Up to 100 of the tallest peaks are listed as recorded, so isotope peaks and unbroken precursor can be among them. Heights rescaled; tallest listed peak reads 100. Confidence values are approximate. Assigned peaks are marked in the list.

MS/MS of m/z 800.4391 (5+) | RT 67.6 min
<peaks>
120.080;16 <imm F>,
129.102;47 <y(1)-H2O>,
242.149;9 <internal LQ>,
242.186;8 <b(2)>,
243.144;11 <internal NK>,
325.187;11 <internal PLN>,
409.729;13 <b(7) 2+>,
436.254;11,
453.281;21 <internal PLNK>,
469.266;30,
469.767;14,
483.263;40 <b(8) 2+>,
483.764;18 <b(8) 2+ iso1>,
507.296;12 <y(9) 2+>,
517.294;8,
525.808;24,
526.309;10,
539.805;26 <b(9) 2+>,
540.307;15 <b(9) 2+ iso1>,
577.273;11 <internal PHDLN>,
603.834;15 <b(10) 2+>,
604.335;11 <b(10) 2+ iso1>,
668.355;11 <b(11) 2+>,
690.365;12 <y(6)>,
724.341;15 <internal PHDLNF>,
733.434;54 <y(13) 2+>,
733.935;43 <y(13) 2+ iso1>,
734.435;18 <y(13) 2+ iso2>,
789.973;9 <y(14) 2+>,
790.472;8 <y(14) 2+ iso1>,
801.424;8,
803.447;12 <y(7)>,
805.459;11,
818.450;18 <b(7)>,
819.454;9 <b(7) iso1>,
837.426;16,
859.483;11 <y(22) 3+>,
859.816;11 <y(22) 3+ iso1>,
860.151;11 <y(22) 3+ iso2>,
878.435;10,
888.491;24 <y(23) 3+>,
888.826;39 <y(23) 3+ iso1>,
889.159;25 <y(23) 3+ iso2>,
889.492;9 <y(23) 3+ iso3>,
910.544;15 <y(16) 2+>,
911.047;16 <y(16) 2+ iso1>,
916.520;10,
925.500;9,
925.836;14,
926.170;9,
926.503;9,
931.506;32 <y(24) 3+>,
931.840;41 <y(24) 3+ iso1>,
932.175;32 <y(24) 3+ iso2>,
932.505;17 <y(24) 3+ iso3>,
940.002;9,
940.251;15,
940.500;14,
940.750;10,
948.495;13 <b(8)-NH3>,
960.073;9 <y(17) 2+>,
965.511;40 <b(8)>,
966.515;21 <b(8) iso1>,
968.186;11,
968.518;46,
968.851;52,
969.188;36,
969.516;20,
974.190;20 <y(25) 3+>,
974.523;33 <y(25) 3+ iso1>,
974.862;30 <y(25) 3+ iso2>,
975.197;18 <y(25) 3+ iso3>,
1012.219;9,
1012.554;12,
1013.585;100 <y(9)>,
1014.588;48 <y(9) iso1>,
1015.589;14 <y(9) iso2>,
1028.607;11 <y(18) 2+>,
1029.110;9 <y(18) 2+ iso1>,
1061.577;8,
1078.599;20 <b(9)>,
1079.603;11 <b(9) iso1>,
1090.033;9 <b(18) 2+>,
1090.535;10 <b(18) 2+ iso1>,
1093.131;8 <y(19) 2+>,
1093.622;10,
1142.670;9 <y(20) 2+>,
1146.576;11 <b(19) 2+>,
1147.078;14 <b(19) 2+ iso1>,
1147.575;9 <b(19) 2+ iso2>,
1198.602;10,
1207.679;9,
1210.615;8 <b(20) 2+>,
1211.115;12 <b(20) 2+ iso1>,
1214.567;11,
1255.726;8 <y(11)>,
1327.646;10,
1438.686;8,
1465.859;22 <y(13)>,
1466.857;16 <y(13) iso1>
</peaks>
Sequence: KIPHDLNFLQESYEVEHVIQIPLNKPLLTEELAK (99%)
PTMs: none | Precursor error: +0.7 ppm | Intensity explained: 73% | Bond coverage: 19 of 33 | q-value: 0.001 | Source protein: Transcription initiation factor TFIID subunit 14 (TAF14, P35189) | Neutral mass: 3997.159 Da | Stretches of unproven order: K1-I2, P3-N7, Y13-E14, P22-L23, N24-K25, P26-L27, T29-K34

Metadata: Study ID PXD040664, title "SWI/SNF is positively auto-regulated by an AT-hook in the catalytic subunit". Sample organism: Saccharomyces cerevisiae. Sample conditions: material: purified SWI/SNF complex bound to nucleosomes; treatment: BS3 crosslinking; dose: 115 uM BS3; time: 2 h crosslinking. Protein digestion was performed with trypsin. The instrument in this experiment was LTQ Orbitrap Elite; ions were fragmented by HCD.